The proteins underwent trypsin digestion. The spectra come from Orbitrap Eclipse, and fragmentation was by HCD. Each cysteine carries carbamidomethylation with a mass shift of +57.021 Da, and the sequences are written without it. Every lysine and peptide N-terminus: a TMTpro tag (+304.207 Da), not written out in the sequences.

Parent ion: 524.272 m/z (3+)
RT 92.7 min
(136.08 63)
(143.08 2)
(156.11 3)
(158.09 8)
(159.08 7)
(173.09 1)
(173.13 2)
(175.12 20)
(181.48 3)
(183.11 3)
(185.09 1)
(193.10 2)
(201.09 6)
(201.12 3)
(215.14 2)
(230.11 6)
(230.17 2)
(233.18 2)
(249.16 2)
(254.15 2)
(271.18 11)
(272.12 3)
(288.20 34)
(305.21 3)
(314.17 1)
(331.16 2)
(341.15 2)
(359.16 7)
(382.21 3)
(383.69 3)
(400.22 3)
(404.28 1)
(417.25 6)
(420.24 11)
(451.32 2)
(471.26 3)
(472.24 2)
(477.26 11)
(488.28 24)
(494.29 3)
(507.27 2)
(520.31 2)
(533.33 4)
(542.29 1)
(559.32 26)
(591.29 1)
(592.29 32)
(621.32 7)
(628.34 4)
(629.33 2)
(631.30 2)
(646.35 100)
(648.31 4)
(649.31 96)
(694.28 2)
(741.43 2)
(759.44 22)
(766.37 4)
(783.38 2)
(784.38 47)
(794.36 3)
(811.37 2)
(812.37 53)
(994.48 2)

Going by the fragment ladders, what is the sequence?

Neutral precursor mass: 1569.794 Da, from m/z 524.272 at charge 3+.

y series, C-terminal end first, starting from the mass of water plus a proton (19.018):
y1 175.12: +156.10 = R
y2 288.20: +113.08 = L/I
y3 417.25: +129.05 = E
y4 488.28: +71.03 = A
y5 559.32: +71.04 = A
y6 646.35: +87.03 = S
y7 759.44: +113.09 = L/I
From the last y ion to the intact peptide (MH+): 811.36 = residues left unassigned

The b series is read from the N-terminus and starts from a proton (1.007):
b1 420.24: +419.23 = D with the terminal +304.21
b2 477.26: +57.02 = G
b3 592.29: +115.03 = a mass that would fit D
b4 649.31: +57.02 = G
b5 812.37: +163.06 = Y

That gives DG[gap 115.03]GYLSAAELR; these steps do not settle the rest. Any L could be I.

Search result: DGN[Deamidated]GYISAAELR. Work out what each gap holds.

- N[Deamidated]: calculated 115.027, observed 115.03
The whole peptide comes to 1569.796 Da, against 1569.794 measured.

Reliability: 0.99
Explained peaks:
| m/z | ion |
|---|---|
| 646.35 | y(6) |
| 649.31 | b(4) |
| 136.08 | Y immonium |
| 812.37 | b(5) |
| 784.38 | a(5) |
| 288.20 | y(2) |
| 592.29 | b(3) |
| 559.32 | y(5) |
| 488.28 | y(4) |
| 759.44 | y(7) |
| 175.12 | y(1) |
| 420.24 | b(1) |
| 271.18 | y(2)-NH3 |
| 477.26 | b(2) |
| 158.09 | y(1)-NH3 |
| 159.08 | SA internal |
| 621.32 | a(4) |
| 359.16 | SAAE internal |
| 201.09 | AE internal |
| 230.11 | SAA internal |
| 417.25 | y(3) |
| 628.34 | y(6)-H2O |
| 794.36 | b(5)-H2O |
| 272.12 | AAE internal |
| 400.22 | y(3)-NH3 |
| 305.21 | tag ion |
| 471.26 | y(4)-NH3 |
| 183.11 | IS-H2O internal |
| 201.12 | IS internal |
| 629.33 | y(6)-NH3 |
| 741.43 | y(7)-H2O |
| 173.13 | IS-CO internal |
| 143.08 | AA internal |
| 631.30 | b(4)-H2O |
| 994.48 | b(7)-H2O |
| 314.17 | AEL internal |
| 173.09 | AE-CO internal |
| 542.29 | y(5)-NH3 |